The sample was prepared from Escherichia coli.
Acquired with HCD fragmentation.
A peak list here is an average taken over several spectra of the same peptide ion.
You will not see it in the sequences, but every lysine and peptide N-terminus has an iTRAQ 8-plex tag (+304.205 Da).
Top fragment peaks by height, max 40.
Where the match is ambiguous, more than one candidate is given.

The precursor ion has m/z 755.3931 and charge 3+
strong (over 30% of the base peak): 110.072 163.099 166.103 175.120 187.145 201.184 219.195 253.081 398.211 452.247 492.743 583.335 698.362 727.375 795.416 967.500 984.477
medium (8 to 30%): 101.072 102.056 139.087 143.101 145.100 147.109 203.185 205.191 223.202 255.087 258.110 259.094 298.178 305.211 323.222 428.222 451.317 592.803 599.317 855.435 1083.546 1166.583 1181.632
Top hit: M[Oxidation]FQQEVTITAPN[Deamidated]GLHTR
Confidence: confident, 99%
Modified residues: oxidation on M1 and deamidation on N12 | Molecular formula: C91[13C]7H158N27[15N]O31S | Calculated monoisotopic mass: 2263.1574 Da | Matched intensity: 57% | Bonds covered: 11 of 16 | Protein match: Phosphocarrier protein HPr (ptsH, P0AA04) | Protein positions: 1-17 | Protein's organism: Escherichia coli
Fragment matches: y1 +R at 175.120, y5 at 583.335, y6 +N[Deamidated] at 698.362, y7 +P at 795.416, y7++ at 398.211, y9 +TA at 967.500, y11 +TI at 1181.632, b1 +M[Oxidation] at 452.247, b2 +F at 599.317, b3 +Q at 727.375, b4 +Q at 855.435, b5 +E at 984.477, b6 +V at 1083.546, b7-H2O at 1166.583, QE internal at 258.110, imm. Q at 101.072, imm. E at 102.056, imm. H at 110.072, whole tag at 305.211